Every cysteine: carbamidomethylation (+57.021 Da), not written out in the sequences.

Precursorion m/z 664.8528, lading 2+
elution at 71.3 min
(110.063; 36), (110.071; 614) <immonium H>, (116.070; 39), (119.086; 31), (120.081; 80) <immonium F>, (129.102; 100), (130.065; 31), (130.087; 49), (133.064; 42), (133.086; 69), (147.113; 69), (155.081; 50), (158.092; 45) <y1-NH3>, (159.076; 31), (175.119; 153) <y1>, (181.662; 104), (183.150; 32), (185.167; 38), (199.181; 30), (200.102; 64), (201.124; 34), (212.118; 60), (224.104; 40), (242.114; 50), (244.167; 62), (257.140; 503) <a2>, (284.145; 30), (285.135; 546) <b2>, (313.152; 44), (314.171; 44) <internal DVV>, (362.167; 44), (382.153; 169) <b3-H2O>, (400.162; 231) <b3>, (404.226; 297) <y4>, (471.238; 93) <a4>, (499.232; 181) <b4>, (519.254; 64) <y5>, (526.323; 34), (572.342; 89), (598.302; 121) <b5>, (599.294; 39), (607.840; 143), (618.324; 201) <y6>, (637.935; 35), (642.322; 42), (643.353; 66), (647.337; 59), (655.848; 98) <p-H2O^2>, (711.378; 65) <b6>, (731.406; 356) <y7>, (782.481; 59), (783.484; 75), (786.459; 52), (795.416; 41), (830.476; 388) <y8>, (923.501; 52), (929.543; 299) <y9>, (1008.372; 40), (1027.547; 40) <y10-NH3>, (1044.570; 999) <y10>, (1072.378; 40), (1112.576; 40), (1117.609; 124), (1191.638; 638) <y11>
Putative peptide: HFDVVIVDTAGR
Confidence: high
Close rivals: none close
PTMs: none | Formula: C59H93N17O18 | Monoisotopic mass: 1327.6884 Da | Share of listed intensity explained: 74% | Source protein: Signal recognition particle protein (ffh, P9WGD7) | Location: 189-200 | Taxon: Mycobacterium tuberculosis

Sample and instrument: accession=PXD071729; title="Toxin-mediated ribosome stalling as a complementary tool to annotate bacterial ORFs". The sample was obtained from Mycobacterium tuberculosis H37Rv. Digestion enzyme: trypsin. Acquisition was done on Orbitrap Eclipse.